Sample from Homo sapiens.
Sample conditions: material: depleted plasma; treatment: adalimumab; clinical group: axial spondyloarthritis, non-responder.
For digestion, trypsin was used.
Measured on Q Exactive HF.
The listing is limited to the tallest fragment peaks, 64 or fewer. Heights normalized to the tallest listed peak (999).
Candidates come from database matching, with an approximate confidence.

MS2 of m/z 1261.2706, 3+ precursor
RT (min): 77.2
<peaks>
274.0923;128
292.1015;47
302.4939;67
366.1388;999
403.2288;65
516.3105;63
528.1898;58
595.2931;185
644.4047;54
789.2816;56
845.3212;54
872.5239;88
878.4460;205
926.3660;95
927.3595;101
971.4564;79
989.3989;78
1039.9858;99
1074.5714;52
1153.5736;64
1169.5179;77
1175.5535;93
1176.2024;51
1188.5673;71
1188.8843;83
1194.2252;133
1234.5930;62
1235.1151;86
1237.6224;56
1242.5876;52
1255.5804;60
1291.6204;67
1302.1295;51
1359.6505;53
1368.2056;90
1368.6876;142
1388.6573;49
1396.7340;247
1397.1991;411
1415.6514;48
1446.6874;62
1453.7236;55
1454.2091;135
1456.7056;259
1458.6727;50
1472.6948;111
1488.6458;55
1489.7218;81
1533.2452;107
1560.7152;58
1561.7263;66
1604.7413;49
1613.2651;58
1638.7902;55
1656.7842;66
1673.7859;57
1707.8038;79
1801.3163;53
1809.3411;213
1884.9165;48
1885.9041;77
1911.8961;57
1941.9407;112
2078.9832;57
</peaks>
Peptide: SLGPNSC[Carbamidomethyl]SAN[Deamidated]GPGLYLIHGPNLYC[Carbamidomethyl]YSDVEKLNAAK as its M+1 isotope
Chance of being right: 85%
Other contenders: nothing close
Modifications: carbamidomethylation on C7, deamidation on N10 and carbamidomethylation on C24 | Neutral mass: 3780.790 Da (M+1 peak) | Residues whose order the peaks leave open: S1-L2, G3-N5, P12-L14, Y15-I17, P20-N21, Y23-C24, S26-D27, V28-E29, N32-K35
Assignments: y25++ (1396.73) | b34-NH3++ (1809.34) | y26++ (1454.21) | y33+++ (1194.23) | y17+ (1941.94) | y28++ (1533.25) | y18++ (1039.99) | y24++ (1368.21) | y8+ (872.52) | y27++ (1489.72) | y17++ (971.46) | b10+ (989.40) | y16+ M+1 (1885.90) | y30++ (1656.78) | y13+ M+1 (1561.73) | y4+ (403.23) | y5+ (516.31) | y21++ (1234.59) | y13+ (1560.72) | y29++ (1613.27) | y14+ (1673.79) | y18+ (2078.98) | y11+ (1237.62) | y6+ (644.40) | y24-NH3++ (1359.65) | y10+ (1074.57) | y29-NH3++ (1604.74) | y16+ (1884.92)